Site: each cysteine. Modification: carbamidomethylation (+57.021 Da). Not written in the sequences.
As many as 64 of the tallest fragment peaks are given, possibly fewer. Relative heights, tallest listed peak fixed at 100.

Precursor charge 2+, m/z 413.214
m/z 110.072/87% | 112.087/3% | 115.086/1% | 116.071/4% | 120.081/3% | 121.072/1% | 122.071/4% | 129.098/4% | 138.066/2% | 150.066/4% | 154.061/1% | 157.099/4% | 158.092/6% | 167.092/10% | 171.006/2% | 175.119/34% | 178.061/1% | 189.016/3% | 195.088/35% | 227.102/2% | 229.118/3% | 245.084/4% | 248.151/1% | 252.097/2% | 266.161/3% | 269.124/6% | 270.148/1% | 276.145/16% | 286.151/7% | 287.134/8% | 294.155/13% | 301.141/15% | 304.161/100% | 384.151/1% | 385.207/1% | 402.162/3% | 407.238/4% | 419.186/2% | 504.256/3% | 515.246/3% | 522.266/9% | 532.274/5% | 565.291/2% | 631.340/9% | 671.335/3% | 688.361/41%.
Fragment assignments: 175.119 -> y1, 304.161 -> y2, 419.186 -> y3, 532.274 -> y4, 631.340 -> y5, 688.361 -> y6, 195.088 -> b2, 294.155 -> b3, 407.238 -> b4, 522.266 -> b5, 158.092 -> y1-NH3, 286.151 -> y2-H2O, 287.134 -> y2-NH3, 402.162 -> y3-NH3, 515.246 -> y4-NH3, 671.335 -> y6-NH3, 276.145 -> b3-H2O, 504.256 -> b5-H2O, 167.092 -> a2, 266.161 -> a3, 229.118 -> internal LD, 385.207 -> internal GVLD, 110.072 -> immonium H, 112.087 -> immonium R-NH3
ID: HGVLDER [high, 99%]
PTMs: none
Molecular formula: C34H56N12O12
Theoretical neutral mass: 824.4141 Da
Intensity explained: 85%
Cleavages seen: 6 of 6
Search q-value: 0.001

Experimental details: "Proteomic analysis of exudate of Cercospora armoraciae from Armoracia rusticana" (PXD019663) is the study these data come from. The biological material was derived from Cercospora armoraciae. Sample conditions: material: hyphal exudate droplets; medium: potato dextrose agar; time: 20 days growth. Protease for the digest: trypsin. Spectra from Orbitrap Fusion Lumos.